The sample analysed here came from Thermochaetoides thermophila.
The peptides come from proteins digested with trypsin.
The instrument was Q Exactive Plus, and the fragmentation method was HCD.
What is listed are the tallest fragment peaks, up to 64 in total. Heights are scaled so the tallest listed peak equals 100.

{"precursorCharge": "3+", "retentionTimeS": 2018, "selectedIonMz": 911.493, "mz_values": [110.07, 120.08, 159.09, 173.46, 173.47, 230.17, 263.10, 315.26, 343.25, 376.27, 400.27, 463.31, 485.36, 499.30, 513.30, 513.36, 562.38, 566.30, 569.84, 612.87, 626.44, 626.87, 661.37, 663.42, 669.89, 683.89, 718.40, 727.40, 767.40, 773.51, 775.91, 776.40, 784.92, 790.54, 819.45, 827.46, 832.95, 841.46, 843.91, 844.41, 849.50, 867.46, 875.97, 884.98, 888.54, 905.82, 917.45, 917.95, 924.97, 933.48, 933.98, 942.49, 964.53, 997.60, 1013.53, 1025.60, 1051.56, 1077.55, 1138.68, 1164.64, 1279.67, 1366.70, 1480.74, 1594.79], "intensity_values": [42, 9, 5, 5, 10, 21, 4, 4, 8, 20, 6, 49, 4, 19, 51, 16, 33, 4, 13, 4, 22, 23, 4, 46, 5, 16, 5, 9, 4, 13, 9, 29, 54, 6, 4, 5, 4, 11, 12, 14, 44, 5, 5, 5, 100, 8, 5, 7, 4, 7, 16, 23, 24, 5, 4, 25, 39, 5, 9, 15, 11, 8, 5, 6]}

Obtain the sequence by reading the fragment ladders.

The precursor appears at m/z 911.493 with charge 3+; its neutral mass is 2731.457 Da.

With water plus a proton (19.018) as the starting point, the y ladder from the C-terminus reads:
y1 376.27: +357.25 = K(+229.16)
y2 463.31: +87.04 = S
y3 562.38: +99.07 = V
y4 663.42: +101.04 = T
y5 849.50: +186.08 = W
y6 964.53: +115.03 = D
y7 1051.56: +87.03 = S
y8 1164.64: +113.08 = L/I
y9 1279.67: +115.03 = D
y10 1366.70: +87.03 = S
y11 1480.74: +114.04 = N
y12 1594.79: +114.05 = N
Beyond the last y ion, up to the whole peptide (MH+): 1137.67 = an unresolved gap

b series, read from the N-terminus, beginning at a proton (1.007):
b1 343.25: +342.24 = L/I with the terminal +229.16
b2 400.27: +57.02 = G
b3 513.36: +113.09 = L/I
b4 626.44: +113.08 = L/I
b5 773.51: +147.07 = F
b6 888.54: +115.03 = D
b7 1025.60: +137.06 = H
b8 1138.68: +113.08 = L/I

[TMT6plex]-LGILFDHLNNSDLSDWTVSK[TMT6plex] is the matched peptide, and its calculated mass is 2731.459 Da. The masses do not tell L from I, so that choice is not read from the ladders.

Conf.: firm
Peak labels: imm. H 110.07, imm. F 120.08, imm. W 159.09, cleaved tag 230.17, FD internal 263.10, a1 315.26, b1 343.25, y1 376.27, b2 400.27, y2 463.31, a3 485.36, b7 2+ 513.30, b3 513.36, y3 562.38, b8 2+ 569.84, b4 626.44, b9 2+ 626.87, y4 663.42, b10 2+ 683.89, b11-H2O 2+ 718.40, b11 2+ 727.40, b5 773.51, b12-H2O 2+ 775.91, b12-NH3 2+ 776.40, b12 2+ 784.92, b13-NH3 2+ 832.95, b13 2+ 841.46, y5 849.50, b14-H2O 2+ 875.97, b14 2+ 884.98, b6 888.54, prec-NH3 3+ 905.82, b15-H2O 2+ 933.48, b15-NH3 2+ 933.98, b15 2+ 942.49, y6 964.53, a7 997.60, b7 1025.60, y7 1051.56, b17-NH3 2+ 1077.55, b8 1138.68, y8 1164.64, y9 1279.67, y10 1366.70, y11 1480.74, y12 1594.79